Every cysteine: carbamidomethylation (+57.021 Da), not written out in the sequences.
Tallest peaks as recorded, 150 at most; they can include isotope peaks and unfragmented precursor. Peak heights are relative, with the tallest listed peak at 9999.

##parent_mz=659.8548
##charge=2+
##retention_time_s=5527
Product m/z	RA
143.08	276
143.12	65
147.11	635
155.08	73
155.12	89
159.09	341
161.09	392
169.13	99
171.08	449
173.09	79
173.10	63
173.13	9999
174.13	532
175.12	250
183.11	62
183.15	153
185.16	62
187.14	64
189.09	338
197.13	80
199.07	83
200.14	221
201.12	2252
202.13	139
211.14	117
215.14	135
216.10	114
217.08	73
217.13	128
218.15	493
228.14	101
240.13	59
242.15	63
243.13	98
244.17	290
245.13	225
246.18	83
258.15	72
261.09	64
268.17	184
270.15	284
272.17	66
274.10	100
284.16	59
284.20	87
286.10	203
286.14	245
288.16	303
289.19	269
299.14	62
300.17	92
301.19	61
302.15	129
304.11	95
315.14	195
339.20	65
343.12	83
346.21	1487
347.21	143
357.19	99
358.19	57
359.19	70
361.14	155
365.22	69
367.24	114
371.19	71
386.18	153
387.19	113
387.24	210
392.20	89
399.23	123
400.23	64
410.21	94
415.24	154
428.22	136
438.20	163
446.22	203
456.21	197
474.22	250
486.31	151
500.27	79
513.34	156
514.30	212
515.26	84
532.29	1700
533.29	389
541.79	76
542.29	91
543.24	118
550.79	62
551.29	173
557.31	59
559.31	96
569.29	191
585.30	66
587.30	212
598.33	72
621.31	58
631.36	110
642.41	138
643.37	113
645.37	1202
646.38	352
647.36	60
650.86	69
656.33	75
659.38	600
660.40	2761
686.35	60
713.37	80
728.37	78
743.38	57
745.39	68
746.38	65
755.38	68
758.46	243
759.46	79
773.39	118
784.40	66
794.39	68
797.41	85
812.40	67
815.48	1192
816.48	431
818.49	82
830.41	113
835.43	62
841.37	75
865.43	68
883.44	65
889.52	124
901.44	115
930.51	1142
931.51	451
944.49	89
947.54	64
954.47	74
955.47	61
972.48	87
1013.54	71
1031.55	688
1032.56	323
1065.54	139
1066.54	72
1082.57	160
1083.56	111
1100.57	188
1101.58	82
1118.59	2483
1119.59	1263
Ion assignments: y_1 +K 147.11, y_2 +A 218.15, y_3 +A 289.19, y_4 +G 346.21, y_5 +W 532.29, y_6 +L 645.37, y_7 +L 758.46, y_8 +G 815.48, y_9 +D 930.51, y_10 +T 1031.55, y_11 +S 1118.59, b_2 +SI 201.12, b_3 +S 288.16, y_2-H2O 200.14, y_5-NH3 515.26, y_10-H2O 1013.54, y_11-H2O 1100.57, y_11-H2O++ 550.79, y_11-NH3++ 551.29, b_2-H2O 183.11, b_3-H2O 270.15, b_4-H2O 371.19, b_6-H2O 543.24, b_7-H2O 656.33, a_2 173.13, internal-AA 143.08, internal-ST-CO 161.09, internal-ST-H2O 171.08, internal-ST 189.09, internal-TD-H2O 199.07, internal-TD 217.08, internal-LW-CO 272.17, internal-TDG 274.10, internal-GLL 284.20, internal-STD-H2O 286.10, internal-DGL 286.14, internal-LW 300.17, internal-STD 304.11, internal-LWG 357.19, internal-STDG 361.14, internal-WGAA 386.18, internal-TDGL 387.19, imm. W 159.09, a_2 isotope 174.13, b_2 isotope 202.13, y_4 isotope 347.21, y_5 isotope 533.29, y_6 isotope 646.38, y_7 isotope 759.46, y_8 isotope 816.48, y_9 isotope 931.51, y_10 isotope 1032.56, y_11-H2O isotope 1101.58, y_11 isotope 1119.59
Peptide call: SISTDGLLWGAAK, probability 0.99
PTMs: none; Formula: C59H95N15O19; Error: +1.7 ppm; Matched intensity: 71%; Backbone bonds with an ion: 11 of 12; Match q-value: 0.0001; Precursor neutral mass: 1317.695 Da

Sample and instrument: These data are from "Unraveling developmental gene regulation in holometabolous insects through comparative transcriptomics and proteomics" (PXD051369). The sample material stems from Bombyx mori. Conditions of this sample: material: whole animal; time: egg, freshly laid (white); stage: egg. Digestion was done with trypsin. Instrument: Orbitrap Exploris 480 (fragmentation by HCD).